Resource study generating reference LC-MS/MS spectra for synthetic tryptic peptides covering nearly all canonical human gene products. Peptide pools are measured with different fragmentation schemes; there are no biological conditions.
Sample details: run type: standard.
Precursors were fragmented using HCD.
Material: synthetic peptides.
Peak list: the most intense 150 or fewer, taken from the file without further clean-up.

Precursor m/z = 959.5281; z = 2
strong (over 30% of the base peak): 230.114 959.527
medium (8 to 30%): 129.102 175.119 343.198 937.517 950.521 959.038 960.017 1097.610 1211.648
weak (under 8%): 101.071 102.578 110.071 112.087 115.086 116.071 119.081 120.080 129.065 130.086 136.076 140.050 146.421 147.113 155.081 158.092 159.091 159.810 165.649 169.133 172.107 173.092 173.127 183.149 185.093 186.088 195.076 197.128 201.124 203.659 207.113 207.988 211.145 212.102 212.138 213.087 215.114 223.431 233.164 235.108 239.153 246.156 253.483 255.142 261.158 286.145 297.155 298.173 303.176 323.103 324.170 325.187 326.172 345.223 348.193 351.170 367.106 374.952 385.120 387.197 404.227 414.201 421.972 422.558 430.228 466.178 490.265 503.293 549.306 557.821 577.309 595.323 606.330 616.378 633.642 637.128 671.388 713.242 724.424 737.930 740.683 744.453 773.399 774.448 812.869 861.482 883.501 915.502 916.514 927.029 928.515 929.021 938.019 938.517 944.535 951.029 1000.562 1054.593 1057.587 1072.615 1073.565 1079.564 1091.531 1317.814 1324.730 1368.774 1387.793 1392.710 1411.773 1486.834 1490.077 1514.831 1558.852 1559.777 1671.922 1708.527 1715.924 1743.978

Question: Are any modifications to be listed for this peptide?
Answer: Nope.

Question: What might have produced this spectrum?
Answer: TQLFSLNPRSGTLVTAGR (prob. 99%)

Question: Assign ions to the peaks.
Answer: 101.071 immonium Q; 112.087 immonium R-NH3; 120.080 immonium F; 129.065 int. AG; 155.081 int. TA-H2O; 158.092 y_1-NH3; 173.092 int. TA; 173.127 int. SL-CO; 175.119 y_1; 201.124 int. SL; 207.113 int. FS-CO; 212.102 b_2-H2O; 213.087 b_2-NH3; 215.114 y_2-NH3; 230.114 b_2; 233.164 int. LF-CO; 235.108 int. FS; 261.158 int. LF; 303.176 y_3; 325.187 b_3-H2O; 326.172 b_3-NH3; 343.198 b_3; 348.193 int. LFS; 387.197 y_4-NH3; 404.227 y_4; 490.265 b_4; 503.293 y_5; 549.306 y_11-NH3++; 557.821 y_11++; 577.309 b_5; 606.330 y_12-NH3++; 616.378 y_6; 671.388 y_13++; 774.448 y_8; 861.482 y_9; 950.521 prec-H2O++; 951.029 prec-H2O++ isotope; 959.527 prec++; 1000.562 y_10-NH3; 1057.587 b_9; 1097.610 y_11-NH3; 1211.648 y_12-NH3; 1324.730 y_13-NH3; 1411.773 y_14-NH3; 1486.834 a_14; 1514.831 b_14; 1558.852 y_15-NH3; 1671.922 y_16-NH3

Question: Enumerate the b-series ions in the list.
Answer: b2, b3, b4, b5, b9 and b14.

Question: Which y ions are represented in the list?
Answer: y1, y3, y4, y5, y6, y8, y9, y11 and y13.

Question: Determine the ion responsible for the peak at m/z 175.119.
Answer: At m/z 175.119: y_1, corresponding to the last residue (R), charge 1+.